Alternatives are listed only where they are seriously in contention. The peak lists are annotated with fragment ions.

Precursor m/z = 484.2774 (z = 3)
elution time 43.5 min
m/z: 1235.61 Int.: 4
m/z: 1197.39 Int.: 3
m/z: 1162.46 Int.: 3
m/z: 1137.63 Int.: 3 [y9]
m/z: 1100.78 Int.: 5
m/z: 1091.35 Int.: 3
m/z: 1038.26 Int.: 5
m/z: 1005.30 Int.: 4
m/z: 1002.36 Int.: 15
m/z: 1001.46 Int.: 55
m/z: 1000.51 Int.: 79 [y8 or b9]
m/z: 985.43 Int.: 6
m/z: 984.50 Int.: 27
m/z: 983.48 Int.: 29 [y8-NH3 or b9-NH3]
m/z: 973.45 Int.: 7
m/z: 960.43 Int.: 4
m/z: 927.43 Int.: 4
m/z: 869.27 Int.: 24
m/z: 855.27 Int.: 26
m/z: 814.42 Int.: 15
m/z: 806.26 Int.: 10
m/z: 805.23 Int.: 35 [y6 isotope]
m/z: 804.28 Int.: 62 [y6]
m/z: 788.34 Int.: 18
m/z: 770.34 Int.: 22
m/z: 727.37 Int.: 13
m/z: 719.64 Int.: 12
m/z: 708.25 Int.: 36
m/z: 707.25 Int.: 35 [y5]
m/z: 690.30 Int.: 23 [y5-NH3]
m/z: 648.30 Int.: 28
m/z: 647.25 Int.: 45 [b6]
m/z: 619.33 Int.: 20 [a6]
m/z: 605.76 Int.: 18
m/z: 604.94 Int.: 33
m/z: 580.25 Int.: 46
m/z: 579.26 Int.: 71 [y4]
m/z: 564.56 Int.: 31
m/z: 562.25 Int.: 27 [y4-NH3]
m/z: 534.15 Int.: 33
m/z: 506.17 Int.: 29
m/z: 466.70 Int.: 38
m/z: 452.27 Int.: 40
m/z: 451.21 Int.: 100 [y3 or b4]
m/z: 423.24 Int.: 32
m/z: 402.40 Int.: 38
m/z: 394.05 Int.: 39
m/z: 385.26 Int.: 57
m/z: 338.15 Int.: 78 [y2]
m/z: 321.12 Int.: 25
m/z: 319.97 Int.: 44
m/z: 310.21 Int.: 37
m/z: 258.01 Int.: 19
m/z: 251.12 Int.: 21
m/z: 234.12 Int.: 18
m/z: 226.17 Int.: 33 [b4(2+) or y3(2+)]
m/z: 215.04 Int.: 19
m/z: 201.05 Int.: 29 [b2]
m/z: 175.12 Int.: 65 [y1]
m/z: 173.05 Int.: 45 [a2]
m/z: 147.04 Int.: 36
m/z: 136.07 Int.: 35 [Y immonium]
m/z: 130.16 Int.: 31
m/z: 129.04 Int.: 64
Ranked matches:
#1 ISLHPVPQQLYR - almost certain
Molecular formula: C67H107N19O17; Theoretical neutral mass: 1449.8092 Da; Matched intensity: 43%; Measured neutral mass: 1449.810 Da; Order taken from the database: I1-S2, H4-V6, Q9-L10

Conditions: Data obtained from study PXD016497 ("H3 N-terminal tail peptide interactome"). This one is from Xenopus laevis. Enzymatic digestion was performed using trypsin. Fragmentation was carried out by HCD, with Orbitrap Fusion as the instrument. Fragment masses are of low resolution, good to about 0.5 m/z.